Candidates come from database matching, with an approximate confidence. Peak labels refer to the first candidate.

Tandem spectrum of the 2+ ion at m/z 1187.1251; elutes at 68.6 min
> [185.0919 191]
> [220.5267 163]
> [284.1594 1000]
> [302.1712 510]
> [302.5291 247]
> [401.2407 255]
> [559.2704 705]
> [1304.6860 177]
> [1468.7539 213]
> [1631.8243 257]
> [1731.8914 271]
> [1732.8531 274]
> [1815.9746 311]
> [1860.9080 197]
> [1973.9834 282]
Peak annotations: 559.27 = y6, 1304.69 = y12, 1731.89 = y15, 302.17 = b3, 401.24 = b4, 185.09 = b2-H2O, 284.16 = b3-H2O
Proposed sequence: TTVVLQTYYEHRPIIPVGSAE, fairly confident
Cleavages seen: 5 of 20
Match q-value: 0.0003
Observed mass: 2372.236 Da

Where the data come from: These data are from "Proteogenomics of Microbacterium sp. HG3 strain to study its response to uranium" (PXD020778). Source species: Microbacterium sp. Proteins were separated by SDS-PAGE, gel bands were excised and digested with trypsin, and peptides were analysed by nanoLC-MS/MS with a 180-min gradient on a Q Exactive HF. Experimental condition: strain: HG3. Protease: trypsin. Acquired on Q Exactive HF.